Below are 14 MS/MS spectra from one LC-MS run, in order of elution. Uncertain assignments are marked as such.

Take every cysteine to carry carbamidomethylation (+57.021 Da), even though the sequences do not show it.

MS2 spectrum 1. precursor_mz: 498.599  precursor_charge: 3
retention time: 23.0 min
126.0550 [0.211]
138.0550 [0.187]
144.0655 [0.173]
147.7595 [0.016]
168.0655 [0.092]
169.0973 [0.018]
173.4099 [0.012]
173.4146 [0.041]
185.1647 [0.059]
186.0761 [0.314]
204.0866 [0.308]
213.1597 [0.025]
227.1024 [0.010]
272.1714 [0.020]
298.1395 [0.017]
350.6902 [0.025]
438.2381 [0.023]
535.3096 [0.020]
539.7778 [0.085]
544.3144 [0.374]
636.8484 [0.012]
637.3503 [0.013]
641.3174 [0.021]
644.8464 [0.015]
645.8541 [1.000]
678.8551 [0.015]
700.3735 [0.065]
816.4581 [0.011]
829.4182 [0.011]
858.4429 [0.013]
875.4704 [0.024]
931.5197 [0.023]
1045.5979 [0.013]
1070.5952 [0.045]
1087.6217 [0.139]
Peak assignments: nothing assigned
Shortlist: unidentified
Observed mass: 1492.775 Da

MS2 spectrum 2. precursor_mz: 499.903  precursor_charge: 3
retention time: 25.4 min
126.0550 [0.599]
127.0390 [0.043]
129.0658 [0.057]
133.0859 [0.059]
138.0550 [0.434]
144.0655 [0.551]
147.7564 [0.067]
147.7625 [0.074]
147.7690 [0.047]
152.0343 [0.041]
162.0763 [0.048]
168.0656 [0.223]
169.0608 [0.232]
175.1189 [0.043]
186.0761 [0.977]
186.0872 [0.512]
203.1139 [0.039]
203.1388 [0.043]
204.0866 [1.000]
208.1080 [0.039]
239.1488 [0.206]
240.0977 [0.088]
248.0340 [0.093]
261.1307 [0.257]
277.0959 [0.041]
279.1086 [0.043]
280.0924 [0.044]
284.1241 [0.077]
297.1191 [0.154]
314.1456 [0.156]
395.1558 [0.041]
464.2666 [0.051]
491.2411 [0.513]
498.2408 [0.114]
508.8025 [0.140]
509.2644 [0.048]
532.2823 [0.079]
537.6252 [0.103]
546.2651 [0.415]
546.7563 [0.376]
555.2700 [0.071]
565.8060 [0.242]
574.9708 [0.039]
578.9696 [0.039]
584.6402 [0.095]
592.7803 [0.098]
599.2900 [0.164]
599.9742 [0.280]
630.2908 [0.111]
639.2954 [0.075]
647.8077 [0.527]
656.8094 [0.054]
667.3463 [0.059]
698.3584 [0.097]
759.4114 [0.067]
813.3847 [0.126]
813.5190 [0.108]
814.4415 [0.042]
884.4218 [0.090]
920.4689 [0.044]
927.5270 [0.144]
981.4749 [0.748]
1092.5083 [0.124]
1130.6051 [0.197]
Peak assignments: y1 +R = 175.1189, y4 +GHE = 498.2408, y5 +T = 599.2900, y6 +V = 698.3584, y7 +D = 813.3847, y8 +A = 884.4218, y9 +P = 981.4749, y9^2+ = 491.2411, y10^2+ +Q = 555.2700, b2 +GQ = 186.0872, b3 +Q = 314.1456, y10-NH3 = 1092.5083, y10-H2O^2+ = 546.2651, y10-NH3^2+ = 546.7563, b2-NH3 = 169.0608, b3-NH3 = 297.1191, ox HexNAc fragment = 138.0550, ox HexNAc fragment = 144.0655, ox HexNAc-2H2O = 168.0656, ox HexNAc-H2O = 186.0761, ox HexNAc = 204.0866, Y0^2+ = 647.8077, internal PAD = 284.1241
Shortlist:
1) GQQPADVT[+203.0794]GHER (high, 90%)
Share of listed intensity explained: 65% | Protein match: Isoform 2 of Macrophage colony-stimulating factor 1 (CSF1, P09603-2) | Taxon: Homo sapiens | Observed mass: 1496.687 Da

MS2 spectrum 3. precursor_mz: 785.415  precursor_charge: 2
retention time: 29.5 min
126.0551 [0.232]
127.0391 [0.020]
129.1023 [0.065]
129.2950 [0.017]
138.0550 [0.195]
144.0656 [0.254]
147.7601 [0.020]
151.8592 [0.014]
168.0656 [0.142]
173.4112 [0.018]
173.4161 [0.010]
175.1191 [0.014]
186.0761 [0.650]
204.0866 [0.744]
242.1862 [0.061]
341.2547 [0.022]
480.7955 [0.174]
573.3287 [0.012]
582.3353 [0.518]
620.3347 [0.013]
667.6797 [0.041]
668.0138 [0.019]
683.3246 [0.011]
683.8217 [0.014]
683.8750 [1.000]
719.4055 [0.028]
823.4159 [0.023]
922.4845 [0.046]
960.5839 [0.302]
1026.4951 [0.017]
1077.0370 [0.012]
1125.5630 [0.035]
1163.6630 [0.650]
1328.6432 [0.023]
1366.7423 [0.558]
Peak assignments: nothing assigned
Shortlist: unidentified
Observed mass: 1568.815 Da

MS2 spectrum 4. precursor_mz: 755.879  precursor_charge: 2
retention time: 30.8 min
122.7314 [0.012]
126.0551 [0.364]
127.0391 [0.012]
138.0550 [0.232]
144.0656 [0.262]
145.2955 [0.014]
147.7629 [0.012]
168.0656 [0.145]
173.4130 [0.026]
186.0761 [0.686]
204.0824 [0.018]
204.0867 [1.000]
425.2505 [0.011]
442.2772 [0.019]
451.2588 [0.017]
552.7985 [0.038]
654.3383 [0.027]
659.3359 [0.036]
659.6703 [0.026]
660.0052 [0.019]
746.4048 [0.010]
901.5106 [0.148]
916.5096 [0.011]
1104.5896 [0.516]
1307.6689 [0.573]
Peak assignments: nothing assigned
Shortlist: no peptide assigned
Observed mass: 1509.743 Da

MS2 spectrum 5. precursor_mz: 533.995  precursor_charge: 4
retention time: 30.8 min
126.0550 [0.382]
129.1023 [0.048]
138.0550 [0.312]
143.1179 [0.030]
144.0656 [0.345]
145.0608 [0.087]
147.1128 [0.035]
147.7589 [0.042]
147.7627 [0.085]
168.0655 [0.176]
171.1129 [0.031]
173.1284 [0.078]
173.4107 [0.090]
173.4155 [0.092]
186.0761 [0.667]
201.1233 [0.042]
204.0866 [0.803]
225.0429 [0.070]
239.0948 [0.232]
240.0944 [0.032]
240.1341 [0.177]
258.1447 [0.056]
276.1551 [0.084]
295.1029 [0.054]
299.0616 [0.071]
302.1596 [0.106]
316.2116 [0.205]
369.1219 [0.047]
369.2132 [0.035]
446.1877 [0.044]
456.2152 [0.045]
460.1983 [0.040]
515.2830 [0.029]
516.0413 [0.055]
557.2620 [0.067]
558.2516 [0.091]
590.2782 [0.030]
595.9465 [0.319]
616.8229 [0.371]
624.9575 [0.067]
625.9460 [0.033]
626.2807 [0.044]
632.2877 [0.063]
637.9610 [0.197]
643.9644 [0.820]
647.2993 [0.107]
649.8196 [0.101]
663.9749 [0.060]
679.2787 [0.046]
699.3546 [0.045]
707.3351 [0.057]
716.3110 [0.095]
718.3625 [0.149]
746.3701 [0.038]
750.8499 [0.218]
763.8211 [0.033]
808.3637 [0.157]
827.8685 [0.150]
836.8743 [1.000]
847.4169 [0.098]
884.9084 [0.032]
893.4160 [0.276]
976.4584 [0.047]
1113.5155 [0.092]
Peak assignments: y1 +K = 147.1128, y2 +E = 276.1551, y5 +NQE = 647.2993, y6 +V = 746.3701, y7 +T = 847.4169, y8 +E = 976.4584, y9 +H = 1113.5155, y9^2+ = 557.2620, y11^2+ +GK = 649.8196, y12^2+ +D = 707.3351, y13^2+ +S = 750.8499, y14^2+ +D = 808.3637, y15^2+ +G = 836.8743, y15^3+ = 558.2516, y16^2+ +L = 893.4160, y16^3+ = 595.9465, y17^3+ +S = 624.9575, b2 +GS = 145.0608, b3 +L = 258.1447, b16^2+ = 827.8685, y1-H2O = 129.1023, y16-NH3^2+ = 884.9084, b3-H2O = 240.1341, ox HexNAc fragment = 138.0550, ox HexNAc fragment = 144.0656, ox HexNAc-2H2O = 168.0655, ox HexNAc-H2O = 186.0761, ox HexNAc = 204.0866, Y0^3+ = 643.9644, internal LG-CO = 143.1179, internal LG = 171.1129, internal SL-CO = 173.1284, internal SL = 201.1233
Shortlist:
1) GSLGDSDGKHETVNQEEK plus O-linked sugar of composition HexNAc1 (+203.079 Da), site not determined (high, 90%)
Observed mass: 2131.951 Da

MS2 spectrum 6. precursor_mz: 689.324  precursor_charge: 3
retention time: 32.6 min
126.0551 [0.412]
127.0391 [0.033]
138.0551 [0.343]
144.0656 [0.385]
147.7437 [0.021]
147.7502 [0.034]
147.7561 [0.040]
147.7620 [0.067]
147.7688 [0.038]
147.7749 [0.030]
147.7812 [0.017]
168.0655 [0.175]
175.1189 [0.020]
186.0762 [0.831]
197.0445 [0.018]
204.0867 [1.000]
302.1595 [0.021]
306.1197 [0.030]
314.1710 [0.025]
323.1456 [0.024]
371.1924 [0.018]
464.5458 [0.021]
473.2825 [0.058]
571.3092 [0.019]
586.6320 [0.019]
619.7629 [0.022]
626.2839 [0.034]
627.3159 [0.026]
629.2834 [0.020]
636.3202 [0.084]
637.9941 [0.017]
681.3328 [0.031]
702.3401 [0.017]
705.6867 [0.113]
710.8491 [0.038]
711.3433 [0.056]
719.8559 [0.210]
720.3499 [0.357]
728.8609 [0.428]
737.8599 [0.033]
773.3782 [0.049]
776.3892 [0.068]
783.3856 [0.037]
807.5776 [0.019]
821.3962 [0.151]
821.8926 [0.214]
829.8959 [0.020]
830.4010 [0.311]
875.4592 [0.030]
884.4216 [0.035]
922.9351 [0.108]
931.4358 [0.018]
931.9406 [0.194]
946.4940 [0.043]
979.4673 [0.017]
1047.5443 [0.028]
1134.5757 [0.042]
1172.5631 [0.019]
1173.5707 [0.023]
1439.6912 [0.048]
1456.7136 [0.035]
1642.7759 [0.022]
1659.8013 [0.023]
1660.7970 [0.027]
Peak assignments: y1 +R = 175.1189, y4 +LNA = 473.2825, y7 +TSD = 776.3892, y8 +V = 875.4592, y9 +A = 946.4940, y10 +T = 1047.5443, y11 +S = 1134.5757, y12^2+ +H = 636.3202, b3 +QGH = 323.1456, b7 = 681.3328, y12-H2O^2+ = 627.3159, b3-NH3 = 306.1197, ox HexNAc fragment = 138.0551, ox HexNAc fragment = 144.0656, ox HexNAc-2H2O = 168.0655, ox HexNAc-H2O = 186.0762, ox HexNAc = 204.0867, Y0^2+ = 728.8609, Y1^2+ = 830.4010, Y0 = 1456.7136, Y1 = 1659.8013, Y1 isotope = 1660.7970
Shortlist:
1) QGHSTAVTSDLNAR with O-linked sugar of composition HexNAc3 (+609.238 Da); the site is not settled (high, 90%)
Observed mass: 2064.950 Da

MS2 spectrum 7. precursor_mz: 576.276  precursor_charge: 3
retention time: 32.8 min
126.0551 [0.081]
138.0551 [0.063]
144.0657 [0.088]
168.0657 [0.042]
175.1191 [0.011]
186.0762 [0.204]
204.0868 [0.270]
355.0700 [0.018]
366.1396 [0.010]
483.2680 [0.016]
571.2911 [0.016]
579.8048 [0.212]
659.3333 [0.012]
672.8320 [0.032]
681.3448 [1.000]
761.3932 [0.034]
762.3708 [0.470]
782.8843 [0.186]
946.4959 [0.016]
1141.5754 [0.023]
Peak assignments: nothing assigned
Shortlist: no confident match
Observed mass: 1725.806 Da

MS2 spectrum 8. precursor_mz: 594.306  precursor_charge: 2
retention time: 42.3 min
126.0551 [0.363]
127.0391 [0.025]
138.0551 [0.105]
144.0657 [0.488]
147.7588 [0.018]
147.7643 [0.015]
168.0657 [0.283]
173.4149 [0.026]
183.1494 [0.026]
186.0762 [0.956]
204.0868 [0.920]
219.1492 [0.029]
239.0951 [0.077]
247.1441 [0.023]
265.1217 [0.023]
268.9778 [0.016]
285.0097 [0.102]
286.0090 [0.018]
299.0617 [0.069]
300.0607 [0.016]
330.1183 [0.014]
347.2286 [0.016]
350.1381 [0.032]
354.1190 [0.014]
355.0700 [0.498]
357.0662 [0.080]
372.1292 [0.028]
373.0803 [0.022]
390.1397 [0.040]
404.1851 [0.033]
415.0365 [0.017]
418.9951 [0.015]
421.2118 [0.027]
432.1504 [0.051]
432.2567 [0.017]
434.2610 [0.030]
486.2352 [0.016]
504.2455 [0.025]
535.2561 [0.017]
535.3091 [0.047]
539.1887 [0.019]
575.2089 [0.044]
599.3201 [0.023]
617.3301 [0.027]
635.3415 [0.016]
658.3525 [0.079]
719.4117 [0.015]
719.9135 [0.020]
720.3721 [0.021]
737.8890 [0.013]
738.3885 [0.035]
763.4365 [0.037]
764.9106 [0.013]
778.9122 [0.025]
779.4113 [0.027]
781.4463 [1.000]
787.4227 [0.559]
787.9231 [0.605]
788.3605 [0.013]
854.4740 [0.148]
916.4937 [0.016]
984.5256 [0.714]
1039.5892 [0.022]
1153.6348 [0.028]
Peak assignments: y3 +SIK = 347.2286, y4 +S = 434.2610, y5 +T = 535.3091, b2 +VF = 247.1441, b6 = 635.3415, b5-H2O = 504.2455, b6-H2O = 617.3301, a2 = 219.1492, ox HexNAc fragment = 138.0551, ox HexNAc fragment = 144.0657, ox HexNAc-2H2O = 168.0657, ox HexNAc-H2O = 186.0762, ox HexNAc = 204.0868, Y0 = 781.4463, Y1 = 984.5256
Shortlist:
1) VFTSSIK plus O-linked sugar of composition HexNAc2 (+406.159 Da), site not determined (high, 90%)
Observed mass: 1186.597 Da

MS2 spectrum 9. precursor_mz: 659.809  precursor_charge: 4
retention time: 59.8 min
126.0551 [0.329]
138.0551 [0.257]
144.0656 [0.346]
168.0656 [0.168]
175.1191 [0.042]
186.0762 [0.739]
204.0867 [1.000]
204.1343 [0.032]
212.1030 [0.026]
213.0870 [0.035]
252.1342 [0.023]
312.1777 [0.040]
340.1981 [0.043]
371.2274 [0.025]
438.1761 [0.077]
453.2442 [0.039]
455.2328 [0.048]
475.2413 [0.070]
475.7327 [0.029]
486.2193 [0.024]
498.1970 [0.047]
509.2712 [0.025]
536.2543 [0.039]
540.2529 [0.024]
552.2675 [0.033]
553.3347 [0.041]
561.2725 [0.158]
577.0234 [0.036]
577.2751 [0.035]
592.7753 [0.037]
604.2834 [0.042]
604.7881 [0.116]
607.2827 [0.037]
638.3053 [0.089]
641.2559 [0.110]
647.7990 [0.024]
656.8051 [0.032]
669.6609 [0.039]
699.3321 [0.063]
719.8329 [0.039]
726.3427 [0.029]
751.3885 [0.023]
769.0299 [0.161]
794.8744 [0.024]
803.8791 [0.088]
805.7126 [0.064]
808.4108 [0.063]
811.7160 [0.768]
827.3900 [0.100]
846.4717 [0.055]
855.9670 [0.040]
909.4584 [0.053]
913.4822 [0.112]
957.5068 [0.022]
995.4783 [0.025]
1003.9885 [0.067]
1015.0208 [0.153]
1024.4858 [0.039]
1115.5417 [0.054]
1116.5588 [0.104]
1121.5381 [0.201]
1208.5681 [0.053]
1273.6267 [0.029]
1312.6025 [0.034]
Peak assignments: y1 +R = 175.1191, y2 +H = 312.1777, y3 +Y = 475.2413, y4 +Y = 638.3053, y5 +L = 751.3885, y6 +G = 808.4108, y7 +T = 909.4584, y7^2+ = 455.2328, y8 +D = 1024.4858, y9 +P = 1121.5381, y9^2+ = 561.2725, y10 +S = 1208.5681, y10^2+ = 604.7881, y12^2+ +TE = 719.8329, y14^2+ +PA = 803.8791, y14^3+ = 536.2543, y20^3+ = 769.0299, y20^4+ = 577.0234, b7 = 726.3427, b8 +T = 827.3900, b10 +PA = 995.4783, b13 +TES = 1312.6025, b13^2+ = 656.8051, y9-H2O^2+ = 552.2675, y14-H2O^2+ = 794.8744, b11-NH3^2+ = 540.2529, b12-H2O^2+ = 604.2834, b13-H2O^2+ = 647.7990, ox HexNAc fragment = 138.0551, ox HexNAc fragment = 144.0656, ox HexNAc-2H2O = 168.0656, ox HexNAc-H2O = 186.0762, ox HexNAc = 204.0867, Y0^3+ = 811.7160, internal PN = 212.1030, internal PD = 213.0870, internal PNK = 340.1981, internal PATES = 486.2193, internal LYYH = 577.2751, internal PNKEET = 699.3321
Shortlist:
1) GAPNKEETPATESPDTGLYYHR with O-linked sugar of composition HexNAc1 (+203.079 Da); the site is not settled (high, 90%)
Observed mass: 2635.207 Da

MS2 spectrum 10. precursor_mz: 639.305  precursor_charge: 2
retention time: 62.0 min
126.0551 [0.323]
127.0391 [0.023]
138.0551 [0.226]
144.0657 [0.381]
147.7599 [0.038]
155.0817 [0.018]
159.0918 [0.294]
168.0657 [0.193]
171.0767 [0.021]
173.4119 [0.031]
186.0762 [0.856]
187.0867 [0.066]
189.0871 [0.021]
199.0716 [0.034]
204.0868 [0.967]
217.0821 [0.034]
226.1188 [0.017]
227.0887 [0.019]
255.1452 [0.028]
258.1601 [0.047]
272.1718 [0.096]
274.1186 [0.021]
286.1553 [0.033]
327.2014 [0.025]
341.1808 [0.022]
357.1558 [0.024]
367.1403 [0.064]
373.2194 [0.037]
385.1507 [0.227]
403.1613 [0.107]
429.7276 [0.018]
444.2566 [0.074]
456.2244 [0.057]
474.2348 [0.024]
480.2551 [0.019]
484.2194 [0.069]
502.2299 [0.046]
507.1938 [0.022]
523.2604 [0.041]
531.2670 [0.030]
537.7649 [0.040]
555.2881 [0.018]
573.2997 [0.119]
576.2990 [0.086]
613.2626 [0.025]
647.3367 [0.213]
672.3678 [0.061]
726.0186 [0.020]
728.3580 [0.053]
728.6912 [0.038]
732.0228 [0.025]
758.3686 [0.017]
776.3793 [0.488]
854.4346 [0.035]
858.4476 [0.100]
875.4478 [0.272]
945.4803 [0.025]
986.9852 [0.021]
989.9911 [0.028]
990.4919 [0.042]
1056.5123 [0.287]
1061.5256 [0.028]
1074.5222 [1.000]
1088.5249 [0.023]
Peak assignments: y2 +PR = 272.1718, y3 +T = 373.2194, y4 +A = 444.2566, y5 +E = 573.2997, y6 +V = 672.3678, y7 +W = 858.4476, y7^2+ = 429.7276, y8 +S = 945.4803, b2 +ES = 217.0821, b3 +W = 403.1613, b4 +V = 502.2299, y2-NH3 = 255.1452, y5-H2O = 555.2881, b2-H2O = 199.0716, b3-H2O = 385.1507, b4-H2O = 484.2194, b5-H2O = 613.2626, a2 = 189.0871, a4 = 474.2348, ox HexNAc fragment = 138.0551, ox HexNAc fragment = 144.0657, ox HexNAc-2H2O = 168.0657, ox HexNAc-H2O = 186.0762, ox HexNAc = 204.0868, Y0^2+ = 537.7649, Y0 = 1074.5222, internal WV-CO = 258.1601, internal SW = 274.1186, internal WV = 286.1553, imm. W = 159.0918
Shortlist:
1) ESWVEATPR with O-linked sugar of composition HexNAc1 (+203.079 Da) (unlocalised) (high, 90%)
Observed mass: 1276.595 Da

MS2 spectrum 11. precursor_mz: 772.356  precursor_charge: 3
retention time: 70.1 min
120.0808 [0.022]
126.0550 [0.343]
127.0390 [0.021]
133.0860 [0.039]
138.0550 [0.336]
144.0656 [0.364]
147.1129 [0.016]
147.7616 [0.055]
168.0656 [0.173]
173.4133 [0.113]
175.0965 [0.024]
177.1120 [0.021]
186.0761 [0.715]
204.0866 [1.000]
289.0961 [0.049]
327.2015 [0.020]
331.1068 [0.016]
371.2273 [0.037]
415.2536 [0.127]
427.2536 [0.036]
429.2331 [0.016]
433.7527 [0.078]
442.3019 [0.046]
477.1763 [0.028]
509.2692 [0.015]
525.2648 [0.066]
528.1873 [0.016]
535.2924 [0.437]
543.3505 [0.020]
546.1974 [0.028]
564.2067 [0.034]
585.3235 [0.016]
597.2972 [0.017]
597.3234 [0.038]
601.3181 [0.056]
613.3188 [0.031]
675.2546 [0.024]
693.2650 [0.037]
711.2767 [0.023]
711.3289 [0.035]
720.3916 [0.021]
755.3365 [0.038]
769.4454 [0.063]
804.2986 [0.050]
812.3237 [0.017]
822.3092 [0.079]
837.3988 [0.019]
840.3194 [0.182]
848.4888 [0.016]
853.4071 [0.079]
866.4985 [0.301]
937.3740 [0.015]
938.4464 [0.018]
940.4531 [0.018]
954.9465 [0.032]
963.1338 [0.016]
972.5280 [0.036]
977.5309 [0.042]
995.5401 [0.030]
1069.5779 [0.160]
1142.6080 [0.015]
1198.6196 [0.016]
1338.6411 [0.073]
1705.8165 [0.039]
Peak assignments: y1 +K = 147.1129, y4 +PVV = 442.3019, y5 +T = 543.3505, y7 +PE = 769.4454, y8 +P = 866.4985, y8^2+ = 433.7527, y9 +E = 995.5401, y10 +F = 1142.6080, b4 = 477.1763, b5 +S = 564.2067, b6 +F = 711.2767, b7 +E = 840.3194, b8 +P = 937.3740, y8-H2O = 848.4888, y9-H2O = 977.5309, b3-H2O = 331.1068, b5-H2O = 546.1974, b6-H2O = 693.2650, b7-H2O = 822.3092, a7 = 812.3237, ox HexNAc fragment = 138.0550, ox HexNAc fragment = 144.0656, ox HexNAc-2H2O = 168.0656, ox HexNAc-H2O = 186.0761, ox HexNAc = 204.0866, ox Hex2HexNAc = 528.1873, Y0^2+ = 853.4071, Y1^2+ = 954.9465, Y0 = 1705.8165, internal CQ = 289.0961, imm. F = 120.0808
Shortlist:
1) STCQSFEPPETPVVK plus O-linked sugar of composition HexNAc3 (+609.238 Da), site not determined (high, 90%)
Observed mass: 2314.046 Da

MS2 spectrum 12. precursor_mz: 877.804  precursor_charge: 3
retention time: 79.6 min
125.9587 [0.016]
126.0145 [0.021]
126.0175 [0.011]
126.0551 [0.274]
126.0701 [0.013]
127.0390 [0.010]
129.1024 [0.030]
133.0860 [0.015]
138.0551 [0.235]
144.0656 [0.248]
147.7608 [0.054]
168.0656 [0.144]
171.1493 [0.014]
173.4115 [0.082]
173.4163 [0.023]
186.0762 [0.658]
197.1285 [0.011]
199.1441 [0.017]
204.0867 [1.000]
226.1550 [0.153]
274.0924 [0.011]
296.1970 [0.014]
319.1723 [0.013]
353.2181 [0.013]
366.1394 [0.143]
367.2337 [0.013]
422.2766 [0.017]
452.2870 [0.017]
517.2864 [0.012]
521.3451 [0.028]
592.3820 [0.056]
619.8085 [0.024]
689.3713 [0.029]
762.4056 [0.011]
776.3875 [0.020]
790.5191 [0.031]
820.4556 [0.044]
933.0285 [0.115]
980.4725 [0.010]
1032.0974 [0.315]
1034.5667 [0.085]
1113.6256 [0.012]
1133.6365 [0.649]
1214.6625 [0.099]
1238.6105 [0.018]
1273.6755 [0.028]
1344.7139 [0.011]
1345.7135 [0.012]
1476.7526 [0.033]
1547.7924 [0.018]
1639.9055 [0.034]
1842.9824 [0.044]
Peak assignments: y3 +GSR = 319.1723, y7 = 776.3875, y12 = 1273.6755, y13 +A = 1344.7139, y16 +PVV = 1639.9055, y16^2+ = 820.4556, y18^2+ +PK = 933.0285, b2 +VV = 199.1441, b3 +P = 296.1970, b5 +KP = 521.3451, b8 +VVA = 790.5191, a2 = 171.1493, ox HexNAc fragment = 138.0551, ox HexNAc fragment = 144.0656, ox HexNAc-2H2O = 168.0656, ox HexNAc-H2O = 186.0762, ox HexNAc = 204.0867, ox HexHexNAc = 366.1394, Y0^2+ = 1032.0974, Y1^2+ = 1133.6365, internal VP = 197.1285, internal PK = 226.1550, internal PVVA = 367.2337, internal VPKP = 422.2766, internal PKPVVA = 592.3820, y13 isotope = 1345.7135
Shortlist:
1) VVPKPVVAPTLSVVQTEGSR and O-linked sugar of composition HexNAc2Hex1 (+568.212 Da), position not fixed by the fragments (high, 90%)
Observed mass: 2630.390 Da

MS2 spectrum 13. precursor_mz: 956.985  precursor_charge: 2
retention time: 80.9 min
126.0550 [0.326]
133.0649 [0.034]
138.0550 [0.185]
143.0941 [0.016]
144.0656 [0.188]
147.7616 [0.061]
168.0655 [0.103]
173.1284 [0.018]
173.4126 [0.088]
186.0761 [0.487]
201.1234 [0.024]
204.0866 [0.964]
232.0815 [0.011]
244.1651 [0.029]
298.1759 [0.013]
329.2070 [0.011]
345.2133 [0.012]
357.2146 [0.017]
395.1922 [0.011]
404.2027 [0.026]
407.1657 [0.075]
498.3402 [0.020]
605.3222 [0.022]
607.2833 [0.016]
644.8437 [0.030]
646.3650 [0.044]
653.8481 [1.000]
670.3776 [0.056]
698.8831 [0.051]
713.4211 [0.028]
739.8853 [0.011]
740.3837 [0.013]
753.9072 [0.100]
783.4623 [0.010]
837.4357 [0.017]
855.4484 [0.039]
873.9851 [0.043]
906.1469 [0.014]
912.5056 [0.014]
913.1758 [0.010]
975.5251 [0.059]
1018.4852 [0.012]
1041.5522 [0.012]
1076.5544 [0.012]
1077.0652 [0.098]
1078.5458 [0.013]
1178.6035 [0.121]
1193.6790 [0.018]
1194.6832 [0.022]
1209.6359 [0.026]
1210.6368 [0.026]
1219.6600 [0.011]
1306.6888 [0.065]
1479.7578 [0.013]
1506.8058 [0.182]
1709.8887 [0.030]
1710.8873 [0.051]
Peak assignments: y2 +PK = 244.1651, y3 +T = 345.2133, y6 +PVE = 670.3776, y7 +L = 783.4623, y8 +E = 912.5056, y9 +E = 1041.5522, y11 +PA = 1209.6359, y11^2+ = 605.3222, y12 +P = 1306.6888, y12^2+ = 653.8481, b2 +SL = 201.1234, b3 +P = 298.1759, b8 = 837.4357, y12-H2O^2+ = 644.8437, a2 = 173.1284, ox HexNAc fragment = 138.0550, ox HexNAc fragment = 144.0656, ox HexNAc-2H2O = 168.0655, ox HexNAc-H2O = 186.0761, ox HexNAc = 204.0866, Y0^2+ = 753.9072, Y1^2+ = 855.4484, Y0 = 1506.8058, Y1 = 1709.8887, internal PPAE = 395.1922, y11 isotope = 1210.6368, Y1 isotope = 1710.8873
Shortlist:
1) SLPPAEELPVETPK with O-linked sugar of composition HexNAc2 (+406.159 Da) (unlocalised) (high, 90%)
Observed mass: 1911.955 Da

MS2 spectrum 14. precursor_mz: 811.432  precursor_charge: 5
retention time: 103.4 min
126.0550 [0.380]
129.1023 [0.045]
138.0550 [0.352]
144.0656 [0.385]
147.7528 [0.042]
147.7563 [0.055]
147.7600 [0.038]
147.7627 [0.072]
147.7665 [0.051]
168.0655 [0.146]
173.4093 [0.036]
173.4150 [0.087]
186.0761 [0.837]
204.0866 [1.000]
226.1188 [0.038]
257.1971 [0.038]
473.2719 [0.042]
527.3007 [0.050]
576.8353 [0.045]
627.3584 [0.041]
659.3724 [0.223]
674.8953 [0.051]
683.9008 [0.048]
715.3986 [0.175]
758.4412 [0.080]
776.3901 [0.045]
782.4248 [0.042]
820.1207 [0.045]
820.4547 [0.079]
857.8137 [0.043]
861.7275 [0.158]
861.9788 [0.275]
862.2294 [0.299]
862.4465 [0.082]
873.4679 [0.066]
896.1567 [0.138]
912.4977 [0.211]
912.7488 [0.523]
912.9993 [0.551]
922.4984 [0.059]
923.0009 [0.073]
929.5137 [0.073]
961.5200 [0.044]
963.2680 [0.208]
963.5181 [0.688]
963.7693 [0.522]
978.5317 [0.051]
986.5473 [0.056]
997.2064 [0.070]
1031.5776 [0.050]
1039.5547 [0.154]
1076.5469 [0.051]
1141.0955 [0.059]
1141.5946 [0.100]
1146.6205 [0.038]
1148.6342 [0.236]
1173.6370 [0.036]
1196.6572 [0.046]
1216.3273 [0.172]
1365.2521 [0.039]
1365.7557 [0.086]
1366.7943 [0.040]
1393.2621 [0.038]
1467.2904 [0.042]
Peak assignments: y6 = 659.3724, y7 +V = 758.4412, y8 +D = 873.4679, y9 +L = 986.5473, y17^2+ = 922.4984, y19^2+ +PH = 1039.5547, y21^2+ +TL = 1146.6205, y25^2+ = 1365.2521, b2 +KK = 257.1971, b2^2+ = 129.1023, b4 +TD = 473.2719, b6 +EL = 715.3986, b9^2+ +PQL = 527.3007, b10^2+ +V = 576.8353, b11^2+ +T = 627.3584, b12 +L = 1366.7943, b12^2+ = 683.9008, b18^2+ = 1031.5776, b21^3+ +GPE = 782.4248, b22^3+ +I = 820.1207, b23^3+ +L = 857.8137, b24^3+ +D = 896.1567, b25^2+ +V = 1393.2621, b12-H2O^2+ = 674.8953, ox HexNAc fragment = 138.0550, ox HexNAc fragment = 144.0656, ox HexNAc-2H2O = 168.0655, ox HexNAc-H2O = 186.0761, ox HexNAc = 204.0866, Y0^4+ = 861.7275, Y1^4+ = 912.4977, Y0^3+ = 1148.6342, Y1^3+ = 1216.3273, internal PQ = 226.1188, b22^3+ isotope = 820.4547, Y0^4+ isotope = 861.9788, Y0^4+ 2nd isotope = 862.2294, Y1^4+ isotope = 912.7488, Y1^4+ 2nd isotope = 912.9993, y17^2+ isotope = 923.0009, y25^2+ isotope = 1365.7557
Shortlist:
1) KKTDELPQLVTLPHPNLHGPEILDVPSTVQK, carrying O-linked sugar of composition HexNAc3 (+609.238 Da) at an undetermined site (high, 90%)
Observed mass: 4052.124 Da

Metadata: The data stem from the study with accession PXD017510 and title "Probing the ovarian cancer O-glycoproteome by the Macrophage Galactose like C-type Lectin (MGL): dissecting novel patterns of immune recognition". The sample is from Homo sapiens. The study probes the ovarian cancer O-glycoproteome for Tn-carrying glycopeptides that bind the dendritic cell lectin MGL, using lectin weak affinity chromatography with MGL or VVA on glycoengineered ovarian cancer cells (COSMC knockout SimpleCells) and tumor tissues. These runs are VVA-enriched glycopeptides from total cell lysate or secretome of two ovarian cancer cell lines. Protein digestion was performed with trypsin. These are HCD spectra acquired on Orbitrap Fusion.